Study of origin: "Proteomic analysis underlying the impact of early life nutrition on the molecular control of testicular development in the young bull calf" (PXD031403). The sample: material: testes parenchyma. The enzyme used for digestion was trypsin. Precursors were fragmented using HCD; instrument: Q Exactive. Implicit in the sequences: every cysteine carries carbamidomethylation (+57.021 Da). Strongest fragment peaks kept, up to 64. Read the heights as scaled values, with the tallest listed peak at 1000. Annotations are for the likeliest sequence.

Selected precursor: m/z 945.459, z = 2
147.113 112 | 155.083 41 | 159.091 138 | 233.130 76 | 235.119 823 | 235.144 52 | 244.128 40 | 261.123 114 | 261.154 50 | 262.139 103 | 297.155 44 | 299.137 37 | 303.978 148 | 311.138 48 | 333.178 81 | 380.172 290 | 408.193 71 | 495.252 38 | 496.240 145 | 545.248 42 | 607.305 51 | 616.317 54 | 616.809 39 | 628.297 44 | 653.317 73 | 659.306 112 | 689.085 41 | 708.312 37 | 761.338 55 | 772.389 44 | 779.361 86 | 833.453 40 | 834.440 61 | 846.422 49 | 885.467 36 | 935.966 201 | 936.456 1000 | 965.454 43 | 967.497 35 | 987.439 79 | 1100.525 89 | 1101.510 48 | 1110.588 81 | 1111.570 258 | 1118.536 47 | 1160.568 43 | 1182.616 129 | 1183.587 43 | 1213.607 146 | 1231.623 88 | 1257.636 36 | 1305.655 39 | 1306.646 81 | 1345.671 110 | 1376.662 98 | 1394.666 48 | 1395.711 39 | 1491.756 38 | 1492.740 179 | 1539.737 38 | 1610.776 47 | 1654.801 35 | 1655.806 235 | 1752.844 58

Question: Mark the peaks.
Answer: {"y1": 147.113, "int PY-CO": 233.130, "b2": 235.119, "y2-H2O": 244.128, "int PY": 261.123, "y2": 262.139, "int YF": 311.138, "y3": 333.178, "b3-H2O": 380.172, "int PYF": 408.193, "y4": 496.240, "b4": 545.248, "b10-H2O 2+": 607.305, "b10 2+": 616.317, "y5": 659.306, "b5": 708.312, "b6-H2O": 761.338, "y6": 772.389, "b6": 779.361, "y7": 885.467, "precursor-H2O 2+": 936.456, "b8-H2O": 987.439, "b9-H2O": 1100.525, "y9": 1111.570, "b9": 1118.536, "y10": 1182.616, "b10-H2O": 1213.607, "b10": 1231.623, "y11": 1345.671, "b11-H2O": 1376.662, "b11": 1394.666, "y12": 1492.740, "b12-H2O": 1539.737, "b13-H2O": 1610.776, "y13": 1655.806, "y14": 1752.844}

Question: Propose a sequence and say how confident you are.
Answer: HPYFYAPELLYYAN[+0.9840]K
How sure: very strong